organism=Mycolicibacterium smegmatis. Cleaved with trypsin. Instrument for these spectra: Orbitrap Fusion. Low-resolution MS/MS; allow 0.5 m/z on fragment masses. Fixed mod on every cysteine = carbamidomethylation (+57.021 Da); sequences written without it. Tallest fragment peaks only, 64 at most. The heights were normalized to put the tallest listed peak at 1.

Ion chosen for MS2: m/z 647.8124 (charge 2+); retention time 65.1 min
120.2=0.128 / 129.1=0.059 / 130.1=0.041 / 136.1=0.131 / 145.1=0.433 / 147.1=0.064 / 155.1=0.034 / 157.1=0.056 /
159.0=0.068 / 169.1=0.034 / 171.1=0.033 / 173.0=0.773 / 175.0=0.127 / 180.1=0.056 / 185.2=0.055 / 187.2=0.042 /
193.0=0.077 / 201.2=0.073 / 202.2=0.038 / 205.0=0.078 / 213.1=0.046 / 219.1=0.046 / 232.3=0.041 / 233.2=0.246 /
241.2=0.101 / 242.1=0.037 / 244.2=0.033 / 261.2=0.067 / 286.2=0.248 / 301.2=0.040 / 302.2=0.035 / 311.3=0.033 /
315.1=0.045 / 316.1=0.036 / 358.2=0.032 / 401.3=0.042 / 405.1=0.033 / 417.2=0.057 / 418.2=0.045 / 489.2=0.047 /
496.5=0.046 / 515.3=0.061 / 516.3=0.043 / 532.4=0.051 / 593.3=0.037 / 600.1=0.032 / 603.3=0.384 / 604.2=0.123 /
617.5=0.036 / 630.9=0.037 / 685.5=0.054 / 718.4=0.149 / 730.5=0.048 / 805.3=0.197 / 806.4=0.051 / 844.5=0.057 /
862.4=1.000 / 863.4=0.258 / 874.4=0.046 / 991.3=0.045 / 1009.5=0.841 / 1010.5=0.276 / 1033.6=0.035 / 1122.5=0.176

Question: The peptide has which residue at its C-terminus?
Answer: R = arginine.

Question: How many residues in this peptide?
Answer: 12 amino acid residues.

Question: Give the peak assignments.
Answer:
  175.0 y1
  232.3 y2
  418.2 y3
  532.4 y4
  603.3 y5
  718.4 y6
  805.3 y7
  862.4 y8
  1009.5 y9
  1122.5 y10
  173.0 b2
  286.2 b3
  157.1 y1-H2O
  515.3 y4-NH3
  991.3 y9-H2O
  155.1 b2-H2O
  145.1 a2
  120.2 imm. F
  159.0 imm. W
  604.2 y5 13C
  806.4 y7 13C
  863.4 y8 13C
  1010.5 y9 13C

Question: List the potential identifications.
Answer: TALFGSDANWGR
Confidence: very strong, 99%
Runners-up: none close

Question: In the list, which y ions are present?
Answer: y1, y2, y3, y4, y5, y6, y7, y8, y9 and y10.

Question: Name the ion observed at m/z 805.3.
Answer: Ion y7 is the peak at m/z 805.3: the last 7 residues (SDANWGR), charge 1+.